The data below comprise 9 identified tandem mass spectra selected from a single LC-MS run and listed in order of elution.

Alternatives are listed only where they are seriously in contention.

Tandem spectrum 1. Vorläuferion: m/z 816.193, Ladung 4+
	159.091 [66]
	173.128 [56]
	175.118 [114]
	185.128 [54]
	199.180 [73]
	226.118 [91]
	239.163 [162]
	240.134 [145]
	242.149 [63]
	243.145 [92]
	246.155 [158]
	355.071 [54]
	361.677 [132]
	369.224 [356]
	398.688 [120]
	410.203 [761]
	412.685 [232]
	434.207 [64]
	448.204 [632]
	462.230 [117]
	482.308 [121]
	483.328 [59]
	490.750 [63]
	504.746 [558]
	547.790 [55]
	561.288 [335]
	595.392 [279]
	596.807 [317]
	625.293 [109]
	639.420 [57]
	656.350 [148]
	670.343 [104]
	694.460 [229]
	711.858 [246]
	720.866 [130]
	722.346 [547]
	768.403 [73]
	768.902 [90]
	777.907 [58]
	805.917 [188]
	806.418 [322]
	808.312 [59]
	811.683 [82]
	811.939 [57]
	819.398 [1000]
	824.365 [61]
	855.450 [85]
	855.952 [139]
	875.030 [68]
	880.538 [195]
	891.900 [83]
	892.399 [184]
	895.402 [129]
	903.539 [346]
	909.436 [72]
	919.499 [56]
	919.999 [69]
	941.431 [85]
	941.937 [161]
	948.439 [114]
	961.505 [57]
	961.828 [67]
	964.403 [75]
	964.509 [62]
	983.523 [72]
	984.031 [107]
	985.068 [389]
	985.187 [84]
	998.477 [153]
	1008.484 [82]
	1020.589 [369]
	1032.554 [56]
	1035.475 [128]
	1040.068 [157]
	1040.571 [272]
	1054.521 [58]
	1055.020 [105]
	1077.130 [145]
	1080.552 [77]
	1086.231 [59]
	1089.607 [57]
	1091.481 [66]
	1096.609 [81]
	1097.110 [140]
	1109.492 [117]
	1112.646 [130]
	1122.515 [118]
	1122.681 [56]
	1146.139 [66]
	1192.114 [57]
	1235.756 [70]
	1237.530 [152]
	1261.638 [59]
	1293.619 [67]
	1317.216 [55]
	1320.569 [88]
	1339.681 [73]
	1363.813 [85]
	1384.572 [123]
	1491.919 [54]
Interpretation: EKEATAC[+57.0215]TFALAYGSAVKQINKWVLLPPR
Assignment confidence: 99%
Ions assigned: y1 +R 175.118; y3 +PP 369.224; y4 +L 482.308; y5 +L 595.392; y6 +V 694.460; y7 +W 880.538; y9 +NK 1122.681; y10 +I 1235.756; y11 +Q 1363.813; y12 +K 1491.919; y15²⁺ +SAV 875.030; y16²⁺ +G 903.539; y17²⁺ +Y 985.068; y18²⁺ +A 1020.589; y19²⁺ +L 1077.130; y20²⁺ +A 1112.646; b10 1109.492; b12 +LA 1293.619; b2-H2O 240.134; b10-H2O 1091.481; precursor-H2O⁴⁺ 811.683; precursor-NH3⁴⁺ 811.939; W immonium 159.091

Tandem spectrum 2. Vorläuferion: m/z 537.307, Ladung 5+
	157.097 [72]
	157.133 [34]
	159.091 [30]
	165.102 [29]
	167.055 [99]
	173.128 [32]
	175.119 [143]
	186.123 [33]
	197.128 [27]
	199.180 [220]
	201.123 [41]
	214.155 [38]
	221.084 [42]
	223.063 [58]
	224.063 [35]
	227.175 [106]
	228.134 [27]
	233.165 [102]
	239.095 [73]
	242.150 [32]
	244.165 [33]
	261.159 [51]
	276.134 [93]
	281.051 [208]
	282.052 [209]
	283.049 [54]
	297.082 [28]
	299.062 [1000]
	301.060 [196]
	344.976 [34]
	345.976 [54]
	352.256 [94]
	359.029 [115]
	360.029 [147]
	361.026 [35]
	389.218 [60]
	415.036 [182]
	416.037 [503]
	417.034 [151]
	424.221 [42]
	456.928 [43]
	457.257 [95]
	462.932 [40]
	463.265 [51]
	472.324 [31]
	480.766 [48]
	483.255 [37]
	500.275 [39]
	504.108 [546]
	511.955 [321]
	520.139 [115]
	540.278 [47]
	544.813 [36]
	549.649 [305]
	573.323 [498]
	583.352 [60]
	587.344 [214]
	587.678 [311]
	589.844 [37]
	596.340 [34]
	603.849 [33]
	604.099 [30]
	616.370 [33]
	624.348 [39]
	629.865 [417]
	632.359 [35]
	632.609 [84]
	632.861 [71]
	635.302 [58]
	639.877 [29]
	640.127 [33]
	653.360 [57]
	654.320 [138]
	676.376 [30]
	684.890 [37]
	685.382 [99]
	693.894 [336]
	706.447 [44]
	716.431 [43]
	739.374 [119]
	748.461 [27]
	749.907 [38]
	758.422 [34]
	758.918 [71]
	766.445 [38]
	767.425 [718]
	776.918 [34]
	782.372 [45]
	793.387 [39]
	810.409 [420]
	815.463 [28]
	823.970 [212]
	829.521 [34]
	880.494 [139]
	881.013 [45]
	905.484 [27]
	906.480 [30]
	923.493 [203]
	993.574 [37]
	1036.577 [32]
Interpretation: GVNGPKADAIIIFQLGKILNSRSDR
Assignment confidence: 99%
Ions assigned: y1 +R 175.119; y7²⁺ 424.221; y8²⁺ +I 480.766; y9²⁺ +K 544.813; y10²⁺ +G 573.323; y11²⁺ +L 629.865; y12²⁺ +Q 693.894; y12³⁺ 462.932; y13²⁺ +F 767.425; y13³⁺ 511.955; y14²⁺ +I 823.970; y14³⁺ 549.649; y15³⁺ +I 587.344; b2 +GV 157.097; b7 624.348; b8 +D 739.374; b9 +A 810.409; b10 +I 923.493; b11 +I 1036.577; y12-H2O²⁺ 684.890; y12-NH3²⁺ 685.382; y13-H2O²⁺ 758.422; y13-NH3²⁺ 758.918; y14-NH3²⁺ 815.463; b9-NH3 793.387; b10-H2O 905.484; int IFQ 389.218; int PKADA 483.255; int PKADAI 596.340; y12³⁺ 13C 463.265; y15³⁺ 13C 587.678; b10-H2O 13C 906.480

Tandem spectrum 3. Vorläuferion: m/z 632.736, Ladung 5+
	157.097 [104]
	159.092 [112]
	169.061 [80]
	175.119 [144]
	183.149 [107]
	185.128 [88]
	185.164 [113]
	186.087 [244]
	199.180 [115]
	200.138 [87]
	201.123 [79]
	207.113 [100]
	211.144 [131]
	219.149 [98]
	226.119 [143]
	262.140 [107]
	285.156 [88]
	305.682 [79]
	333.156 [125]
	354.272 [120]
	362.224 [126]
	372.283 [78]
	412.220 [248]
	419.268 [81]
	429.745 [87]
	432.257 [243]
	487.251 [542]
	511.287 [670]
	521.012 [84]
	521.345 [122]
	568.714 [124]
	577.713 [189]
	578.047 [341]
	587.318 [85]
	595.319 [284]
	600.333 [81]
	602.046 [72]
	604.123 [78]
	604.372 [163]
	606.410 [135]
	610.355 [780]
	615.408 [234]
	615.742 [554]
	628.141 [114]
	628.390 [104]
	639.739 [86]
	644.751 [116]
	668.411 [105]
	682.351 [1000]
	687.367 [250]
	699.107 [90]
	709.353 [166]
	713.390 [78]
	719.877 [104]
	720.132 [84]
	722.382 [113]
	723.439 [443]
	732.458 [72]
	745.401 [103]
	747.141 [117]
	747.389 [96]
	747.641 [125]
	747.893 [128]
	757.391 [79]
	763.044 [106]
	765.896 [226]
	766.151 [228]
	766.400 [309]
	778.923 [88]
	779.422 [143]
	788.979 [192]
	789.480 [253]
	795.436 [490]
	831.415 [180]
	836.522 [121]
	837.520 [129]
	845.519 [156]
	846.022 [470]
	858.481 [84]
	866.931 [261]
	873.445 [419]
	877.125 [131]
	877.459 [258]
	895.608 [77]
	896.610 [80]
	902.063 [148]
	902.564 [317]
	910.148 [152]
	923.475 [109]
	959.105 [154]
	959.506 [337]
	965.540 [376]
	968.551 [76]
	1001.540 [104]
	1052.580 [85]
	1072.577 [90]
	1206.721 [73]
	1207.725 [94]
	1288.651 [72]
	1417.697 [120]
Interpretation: VGQFVIERADKALAMIEDTAKWSLPQDK
Assignment confidence: 99%
Ions assigned: y2 +DK 262.140; y4 +PQ 487.251; y5 +L 600.333; y6 +S 687.367; y7 +W 873.445; y8 +K 1001.540; y9 +A 1072.577; y10²⁺ +T 587.318; y11 +D 1288.651; y12 +E 1417.697; y12²⁺ 709.353; y13²⁺ +I 765.896; y14²⁺ +M 831.415; y15²⁺ +A 866.931; y16²⁺ +L 923.475; y23³⁺ 877.125; y24³⁺ +V 910.148; b2 +VG 157.097; b3 +Q 285.156; int GQF 333.156; W immonium 159.092; y13²⁺ 13C 766.400; y23³⁺ 13C 877.459

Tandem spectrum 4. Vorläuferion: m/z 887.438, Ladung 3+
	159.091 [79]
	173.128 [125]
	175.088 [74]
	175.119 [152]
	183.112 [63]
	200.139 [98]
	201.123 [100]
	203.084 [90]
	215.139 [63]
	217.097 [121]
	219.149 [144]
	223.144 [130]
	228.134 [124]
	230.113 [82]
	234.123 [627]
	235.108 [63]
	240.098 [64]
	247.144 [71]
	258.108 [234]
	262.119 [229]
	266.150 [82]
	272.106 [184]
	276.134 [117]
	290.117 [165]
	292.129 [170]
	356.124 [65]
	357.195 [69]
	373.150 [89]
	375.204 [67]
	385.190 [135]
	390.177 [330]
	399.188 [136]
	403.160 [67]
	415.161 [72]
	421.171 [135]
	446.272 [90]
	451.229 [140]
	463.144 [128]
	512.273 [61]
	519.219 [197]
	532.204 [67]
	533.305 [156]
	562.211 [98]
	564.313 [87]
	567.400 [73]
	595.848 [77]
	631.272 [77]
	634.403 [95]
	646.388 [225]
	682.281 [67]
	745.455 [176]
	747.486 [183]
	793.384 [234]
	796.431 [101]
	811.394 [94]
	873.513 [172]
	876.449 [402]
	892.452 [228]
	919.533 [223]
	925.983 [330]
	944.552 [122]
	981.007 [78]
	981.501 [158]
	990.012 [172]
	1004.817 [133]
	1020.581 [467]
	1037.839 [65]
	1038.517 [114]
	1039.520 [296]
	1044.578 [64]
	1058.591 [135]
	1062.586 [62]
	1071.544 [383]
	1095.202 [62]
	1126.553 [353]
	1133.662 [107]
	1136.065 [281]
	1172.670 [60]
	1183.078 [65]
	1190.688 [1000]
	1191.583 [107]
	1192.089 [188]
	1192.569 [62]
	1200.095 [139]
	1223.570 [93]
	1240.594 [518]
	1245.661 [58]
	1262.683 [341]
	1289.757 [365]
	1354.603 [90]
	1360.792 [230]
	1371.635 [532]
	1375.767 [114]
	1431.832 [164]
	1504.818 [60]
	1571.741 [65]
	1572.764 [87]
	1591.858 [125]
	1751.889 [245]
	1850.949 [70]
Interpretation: NFQEYQVC[+57.0215]C[+57.0215]AAVGLTGDIFRALK
Assignment confidence: 99%
Ions assigned: y5 634.403; y6 +I 747.486; y8 +GD 919.533; y9 +T 1020.581; y10 +L 1133.662; y11 +G 1190.688; y11²⁺ 595.848; y12 +V 1289.757; y13 +A 1360.792; y14 +A 1431.832; y15 +C[+57.0215] 1591.858; y15²⁺ 796.431; y16 +C[+57.0215] 1751.889; y16²⁺ 876.449; y17 +V 1850.949; y17²⁺ 925.983; y18²⁺ +Q 990.012; y19²⁺ +Y 1071.544; y20²⁺ +E 1136.065; y21²⁺ +Q 1200.095; b2 +NF 262.119; b3 +Q 390.177; b4 +E 519.219; b5 +Y 682.281; y11-H2O 1172.670; y18-H2O²⁺ 981.007; y18-NH3²⁺ 981.501; y21-NH3²⁺ 1191.583; b3-NH3 373.150; a2 234.123; int QV-CO 200.139; int LT 215.139; int QV 228.134; int QE-CO 230.113; int QE-H2O 240.098; int QE 258.108; int FQ 276.134; int YQ 292.129; int QEY-H2O 403.160; int QEY 421.171; int C[+57.0215]C[+57.0215]AA 463.144; y21-NH3²⁺ 13C 1192.089
Likely interfering peptide: AMSIMNSFVNDIFER [z=2] - y1 175.119; b2 203.084; b3 290.117; y3 451.229; y4 564.313; y6 793.384; y7 892.452; y8 1039.520; y9 1126.553; y10 1240.594; y11 1371.635; y13 1571.741

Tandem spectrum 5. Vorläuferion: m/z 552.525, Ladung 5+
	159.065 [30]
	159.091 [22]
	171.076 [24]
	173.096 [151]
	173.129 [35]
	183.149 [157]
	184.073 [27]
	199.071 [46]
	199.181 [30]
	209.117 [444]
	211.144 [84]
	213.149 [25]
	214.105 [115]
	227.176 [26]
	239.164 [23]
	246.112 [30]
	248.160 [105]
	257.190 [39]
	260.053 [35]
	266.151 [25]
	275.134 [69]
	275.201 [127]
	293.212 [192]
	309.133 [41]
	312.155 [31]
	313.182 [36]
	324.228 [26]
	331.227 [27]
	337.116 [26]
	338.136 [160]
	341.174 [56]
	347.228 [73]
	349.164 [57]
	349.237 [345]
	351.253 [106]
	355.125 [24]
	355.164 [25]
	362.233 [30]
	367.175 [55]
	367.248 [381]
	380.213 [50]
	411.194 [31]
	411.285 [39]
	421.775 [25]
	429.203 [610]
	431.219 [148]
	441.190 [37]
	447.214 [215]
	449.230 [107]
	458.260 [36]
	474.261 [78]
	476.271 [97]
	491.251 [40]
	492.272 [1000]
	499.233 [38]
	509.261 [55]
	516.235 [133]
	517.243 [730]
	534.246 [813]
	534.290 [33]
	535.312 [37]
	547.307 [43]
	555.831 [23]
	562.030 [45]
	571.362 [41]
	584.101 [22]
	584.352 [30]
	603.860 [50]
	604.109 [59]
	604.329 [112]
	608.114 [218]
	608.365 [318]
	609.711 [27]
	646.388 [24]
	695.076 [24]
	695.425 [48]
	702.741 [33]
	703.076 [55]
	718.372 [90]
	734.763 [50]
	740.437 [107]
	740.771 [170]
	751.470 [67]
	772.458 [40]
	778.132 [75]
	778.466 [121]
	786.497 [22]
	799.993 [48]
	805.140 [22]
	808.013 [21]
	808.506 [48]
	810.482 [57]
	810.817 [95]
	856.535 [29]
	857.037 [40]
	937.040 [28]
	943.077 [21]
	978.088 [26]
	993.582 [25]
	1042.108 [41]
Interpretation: ESLPLLIFLRNRLKYALNGAEVTK
Assignment confidence: 90%
Ions assigned: y2 +TK 248.160; y3 +V 347.228; y4 +E 476.271; y5 +A 547.307; y6 +G 604.329; y7 +N 718.372; y18³⁺ 702.741; y19³⁺ +L 740.437; y20³⁺ +L 778.132; y21³⁺ +P 810.482; y4-H2O 458.260; b2-H2O 199.071; b3-H2O 312.155; y18³⁺ 13C 703.076; y19³⁺ 13C 740.771; y20³⁺ 13C 778.466; y21³⁺ 13C 810.817

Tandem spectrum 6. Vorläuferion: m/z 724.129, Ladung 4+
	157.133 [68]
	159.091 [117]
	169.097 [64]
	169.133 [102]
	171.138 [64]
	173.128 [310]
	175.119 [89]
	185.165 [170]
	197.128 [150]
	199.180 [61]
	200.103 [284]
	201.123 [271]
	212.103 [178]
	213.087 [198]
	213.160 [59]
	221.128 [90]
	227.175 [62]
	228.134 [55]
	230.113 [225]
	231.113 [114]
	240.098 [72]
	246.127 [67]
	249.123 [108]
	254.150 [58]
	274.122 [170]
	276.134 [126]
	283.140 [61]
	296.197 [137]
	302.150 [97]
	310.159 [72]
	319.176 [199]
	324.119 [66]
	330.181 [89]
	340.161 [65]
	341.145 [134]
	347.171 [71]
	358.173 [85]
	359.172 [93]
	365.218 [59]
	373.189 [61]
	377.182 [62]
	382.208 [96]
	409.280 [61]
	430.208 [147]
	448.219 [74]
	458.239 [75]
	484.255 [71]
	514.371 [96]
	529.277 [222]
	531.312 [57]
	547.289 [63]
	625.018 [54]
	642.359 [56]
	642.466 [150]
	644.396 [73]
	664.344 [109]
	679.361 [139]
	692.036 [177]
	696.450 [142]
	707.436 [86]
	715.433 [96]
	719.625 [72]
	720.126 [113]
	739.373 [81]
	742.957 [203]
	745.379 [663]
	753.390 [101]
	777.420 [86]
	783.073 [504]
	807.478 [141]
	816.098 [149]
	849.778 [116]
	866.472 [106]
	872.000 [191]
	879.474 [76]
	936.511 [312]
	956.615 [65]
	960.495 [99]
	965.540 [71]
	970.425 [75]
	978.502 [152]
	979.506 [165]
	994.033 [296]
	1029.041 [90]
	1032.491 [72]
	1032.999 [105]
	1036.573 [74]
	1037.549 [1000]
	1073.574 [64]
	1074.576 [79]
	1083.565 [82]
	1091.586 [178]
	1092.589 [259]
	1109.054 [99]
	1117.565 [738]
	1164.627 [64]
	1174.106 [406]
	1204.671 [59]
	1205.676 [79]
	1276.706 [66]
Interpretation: AGAFTVLC[+57.0215]SDEEEAARVMSQVKILIR
Assignment confidence: 99%
Ions assigned: y1 +R 175.119; y4 +ILI 514.371; y5 +K 642.466; y8 +SQV 956.615; y12²⁺ 707.436; y13²⁺ +A 742.957; y14²⁺ +E 807.478; y15²⁺ +E 872.000; y17²⁺ +DE 994.033; y18²⁺ +S 1037.549; y18³⁺ 692.036; y19²⁺ +C[+57.0215] 1117.565; y19³⁺ 745.379; y20²⁺ +L 1174.106; y20³⁺ 783.073; y21³⁺ +V 816.098; y22³⁺ +T 849.778; b3 +AGA 200.103; b4 +F 347.171; b5 +T 448.219; b6 +V 547.289; y18-NH3²⁺ 1029.041; y19-NH3²⁺ 1109.054; b5-H2O 430.208; b6-H2O 529.277; b7-H2O 642.359; a4 319.176; precursor-H2O⁴⁺ 719.625; int TV-CO 173.128; int VL-CO 185.165; int IL-CO 199.180; int TV 201.123; int VL 213.160; int FT-CO 221.128; int IL 227.175; int QV 228.134; int FT-H2O 231.113; int LC[+57.0215]-CO 246.127; int FT 249.123; int LC[+57.0215] 274.122; int GAF 276.134; int VLC[+57.0215] 373.189; int GAFT 377.182

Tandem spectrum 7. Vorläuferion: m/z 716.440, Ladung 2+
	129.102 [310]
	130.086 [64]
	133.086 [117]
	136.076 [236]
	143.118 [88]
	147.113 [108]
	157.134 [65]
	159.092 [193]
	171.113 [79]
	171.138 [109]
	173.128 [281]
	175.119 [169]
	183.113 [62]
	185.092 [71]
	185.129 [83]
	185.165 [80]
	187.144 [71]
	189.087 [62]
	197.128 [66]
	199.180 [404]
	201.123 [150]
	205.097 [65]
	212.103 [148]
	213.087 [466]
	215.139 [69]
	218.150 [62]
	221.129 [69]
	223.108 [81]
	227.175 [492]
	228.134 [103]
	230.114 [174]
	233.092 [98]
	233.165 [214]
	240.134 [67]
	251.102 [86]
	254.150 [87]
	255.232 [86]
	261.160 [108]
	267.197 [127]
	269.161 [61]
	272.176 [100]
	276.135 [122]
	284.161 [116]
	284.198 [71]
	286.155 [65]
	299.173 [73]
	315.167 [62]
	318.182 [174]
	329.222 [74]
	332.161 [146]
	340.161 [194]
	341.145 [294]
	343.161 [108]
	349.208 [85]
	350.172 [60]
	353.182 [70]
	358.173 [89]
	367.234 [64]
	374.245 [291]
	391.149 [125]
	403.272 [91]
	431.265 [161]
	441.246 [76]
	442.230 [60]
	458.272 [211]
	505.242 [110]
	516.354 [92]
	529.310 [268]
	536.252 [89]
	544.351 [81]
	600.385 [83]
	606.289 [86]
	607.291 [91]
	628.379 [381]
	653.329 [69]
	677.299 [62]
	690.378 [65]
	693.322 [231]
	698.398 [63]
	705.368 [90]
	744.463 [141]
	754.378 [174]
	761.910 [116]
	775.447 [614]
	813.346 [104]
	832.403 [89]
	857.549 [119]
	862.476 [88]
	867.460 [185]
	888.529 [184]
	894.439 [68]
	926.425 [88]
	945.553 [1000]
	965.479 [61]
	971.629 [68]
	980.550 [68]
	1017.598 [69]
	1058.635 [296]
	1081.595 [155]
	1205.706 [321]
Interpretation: LIFIGLFVAPSVR
Assignment confidence: 99%
Ions assigned: y1 +R 175.119; y4 +PSV 458.272; y5 +A 529.310; y6 +V 628.379; y7 +F 775.447; y8 +L 888.529; y9 +G 945.553; y10 +I 1058.635; y11 +F 1205.706; b2 +LI 227.175; b3 +F 374.245; b5 +IG 544.351; y4-NH3 441.246; a2 199.180; a5 516.354; int PSV 284.161; int IGL 284.198; int FIG 318.182; int IFIG 431.265

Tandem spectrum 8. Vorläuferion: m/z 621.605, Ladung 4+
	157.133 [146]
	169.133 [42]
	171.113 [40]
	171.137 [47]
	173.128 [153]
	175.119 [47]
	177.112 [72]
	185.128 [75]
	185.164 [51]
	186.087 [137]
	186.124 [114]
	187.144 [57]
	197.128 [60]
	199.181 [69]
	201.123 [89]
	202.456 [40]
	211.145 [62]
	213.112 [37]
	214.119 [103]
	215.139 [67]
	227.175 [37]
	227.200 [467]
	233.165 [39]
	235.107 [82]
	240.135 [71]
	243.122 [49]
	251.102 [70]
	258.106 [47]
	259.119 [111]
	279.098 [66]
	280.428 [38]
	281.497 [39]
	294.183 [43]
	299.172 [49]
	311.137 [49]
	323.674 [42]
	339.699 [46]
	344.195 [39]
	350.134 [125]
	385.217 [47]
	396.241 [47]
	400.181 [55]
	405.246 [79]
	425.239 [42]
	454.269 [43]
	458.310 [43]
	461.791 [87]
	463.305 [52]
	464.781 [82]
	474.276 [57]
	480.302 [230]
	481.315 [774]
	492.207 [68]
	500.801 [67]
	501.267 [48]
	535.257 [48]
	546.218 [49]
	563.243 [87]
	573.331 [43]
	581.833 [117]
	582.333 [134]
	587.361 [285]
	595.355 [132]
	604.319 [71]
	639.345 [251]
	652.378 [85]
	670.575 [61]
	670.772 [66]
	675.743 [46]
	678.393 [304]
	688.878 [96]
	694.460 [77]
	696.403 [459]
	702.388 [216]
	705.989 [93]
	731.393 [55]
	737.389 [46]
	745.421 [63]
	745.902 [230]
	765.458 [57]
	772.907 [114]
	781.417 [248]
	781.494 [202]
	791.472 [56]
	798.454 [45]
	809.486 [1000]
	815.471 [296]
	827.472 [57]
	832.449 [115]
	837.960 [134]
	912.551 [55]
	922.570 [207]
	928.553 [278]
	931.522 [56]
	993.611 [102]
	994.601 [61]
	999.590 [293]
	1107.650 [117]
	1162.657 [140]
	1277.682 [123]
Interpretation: DIRPLTLLANVDYALLDLRGNK
Assignment confidence: 99%
Ions assigned: y4 474.276; y5 +L 587.361; y5²⁺ 294.183; y6 +D 702.388; y7 +L 815.471; y8 +L 928.553; y8²⁺ 464.781; y9 +A 999.590; y10 +Y 1162.657; y10²⁺ 581.833; y11 +D 1277.682; y11²⁺ 639.345; y12²⁺ +V 688.878; y13²⁺ +N 745.902; y14²⁺ +A 781.417; y15²⁺ +L 837.960; b3 +DIR 385.217; b5 +PL 595.355; b6 +T 696.403; b7 +L 809.486; b7²⁺ 405.246; b8 +L 922.570; b8²⁺ 461.791; b9 +A 993.611; b10 +N 1107.650; y13-NH3²⁺ 737.389; y14-NH3²⁺ 772.907; b6-H2O 678.393; b6-H2O²⁺ 339.699; b7-H2O 791.472; b7-H2O²⁺ 396.241; a2 201.123; a7 781.494; int LA-CO 157.133; int LA 185.128; int AN 186.087; int NV-CO 186.124; int LT-CO 187.144; int LT-H2O 197.128; int LL-CO 199.181; int PL 211.145; int NV 214.119; int LT 215.139; int LL 227.175; int YA 235.107; int DY-CO 251.102; int DY 279.098; int LAN 299.172; int DYA 350.134; int ANVD 400.181; int NVDY 492.207; y10²⁺ 13C 582.333
Likely interfering peptide: SLSAYLLSVVSATDLIGR [z=3] - y1 175.119; y4 458.310; y5 573.331; y7 745.421; y8 832.449; y9 931.522

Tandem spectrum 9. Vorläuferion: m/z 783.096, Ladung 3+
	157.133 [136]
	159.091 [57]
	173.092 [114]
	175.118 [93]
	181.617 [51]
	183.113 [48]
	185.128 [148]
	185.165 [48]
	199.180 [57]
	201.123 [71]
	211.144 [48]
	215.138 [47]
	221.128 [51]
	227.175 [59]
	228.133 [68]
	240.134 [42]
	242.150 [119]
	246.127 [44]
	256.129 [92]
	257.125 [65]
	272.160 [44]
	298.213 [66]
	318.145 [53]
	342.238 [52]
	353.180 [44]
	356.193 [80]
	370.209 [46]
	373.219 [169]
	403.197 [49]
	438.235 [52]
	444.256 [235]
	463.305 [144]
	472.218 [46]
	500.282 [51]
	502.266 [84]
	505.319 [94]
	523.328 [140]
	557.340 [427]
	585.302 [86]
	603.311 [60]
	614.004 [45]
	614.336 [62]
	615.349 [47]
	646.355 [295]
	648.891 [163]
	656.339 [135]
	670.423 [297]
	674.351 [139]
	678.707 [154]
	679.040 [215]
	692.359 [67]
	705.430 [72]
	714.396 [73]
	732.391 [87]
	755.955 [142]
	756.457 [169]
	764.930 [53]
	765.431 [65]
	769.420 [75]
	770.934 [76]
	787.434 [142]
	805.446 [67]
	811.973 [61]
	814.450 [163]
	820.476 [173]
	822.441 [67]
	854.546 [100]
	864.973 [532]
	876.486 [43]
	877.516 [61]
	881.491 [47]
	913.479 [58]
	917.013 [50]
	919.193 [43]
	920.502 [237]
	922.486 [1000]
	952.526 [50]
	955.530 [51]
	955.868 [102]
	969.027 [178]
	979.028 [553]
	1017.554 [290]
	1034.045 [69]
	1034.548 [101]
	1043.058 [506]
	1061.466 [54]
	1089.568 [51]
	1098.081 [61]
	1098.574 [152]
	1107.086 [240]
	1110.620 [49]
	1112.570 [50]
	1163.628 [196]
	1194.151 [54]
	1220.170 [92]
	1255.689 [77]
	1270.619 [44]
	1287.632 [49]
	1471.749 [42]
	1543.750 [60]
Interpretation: ALEPPPVDAVIEAEVLLREMR
Assignment confidence: 90%
Ions assigned: y1 +R 175.118; y13²⁺ 764.930; y14²⁺ +D 822.441; y16²⁺ +PV 920.502; y17²⁺ +P 969.027; y18²⁺ +P 1017.554; y18³⁺ 678.707; b2 +AL 185.128; a2 157.133; y18³⁺ 13C 679.040; y13²⁺ 13C 765.431
Likely interfering peptide: TATFSIAILQQIDTSIREC[+57.0215]QALILAPTR [z=4] - b2 173.092; y3 373.219; y4 444.256; y5 557.340; y6 670.423; b7 692.359; b8 805.446; y8 854.546

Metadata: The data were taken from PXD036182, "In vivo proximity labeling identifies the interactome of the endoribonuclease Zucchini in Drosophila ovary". Sample: Drosophila melanogaster. Sample details: material: ovary; genotype: transgenic Zucchini-TurboID; treatment: bait: Zucchini-TurboID; extract: streptavidin-enriched biotinylated peptides. enzyme=trypsin. The measurements used Orbitrap Eclipse as the mass spectrometer and HCD for fragmentation.